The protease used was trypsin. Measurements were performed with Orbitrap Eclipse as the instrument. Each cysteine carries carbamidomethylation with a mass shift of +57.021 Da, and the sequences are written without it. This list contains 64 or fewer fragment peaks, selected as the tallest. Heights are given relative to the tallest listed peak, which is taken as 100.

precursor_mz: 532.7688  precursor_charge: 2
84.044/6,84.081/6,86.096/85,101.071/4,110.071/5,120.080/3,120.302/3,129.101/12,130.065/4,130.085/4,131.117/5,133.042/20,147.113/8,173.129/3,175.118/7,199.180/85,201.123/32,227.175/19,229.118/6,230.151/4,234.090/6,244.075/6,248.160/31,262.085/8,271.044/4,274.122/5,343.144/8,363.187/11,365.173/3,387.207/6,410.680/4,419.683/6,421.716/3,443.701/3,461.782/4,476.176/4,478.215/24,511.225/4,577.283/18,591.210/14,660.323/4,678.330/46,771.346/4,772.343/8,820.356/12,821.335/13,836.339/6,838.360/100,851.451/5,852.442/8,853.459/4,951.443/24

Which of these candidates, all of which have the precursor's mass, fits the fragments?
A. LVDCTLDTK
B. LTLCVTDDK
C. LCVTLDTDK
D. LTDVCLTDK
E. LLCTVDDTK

Best fit: E

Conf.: confident, 99%
Assigned peaks:
y1 147.113
y2 248.160
y3 363.187
y4 478.215
y5 577.283
y6 678.330
y7 838.360
y7(2+) 419.683
y8 951.443
b2 227.175
b3 387.207
y1-H2O 129.101
y1-NH3 130.085
y2-H2O 230.151
y6-H2O 660.323
y7-H2O 820.356
y7-NH3 821.335
y7-H2O(2+) 410.680
a2 199.180
TV-CO internal 173.129
TV internal 201.123
CT-CO internal 234.090
CT-H2O internal 244.075
CT internal 262.085
LC internal 274.122
immonium K-NH3 84.081
immonium L/I 86.096
immonium C(cam) 133.042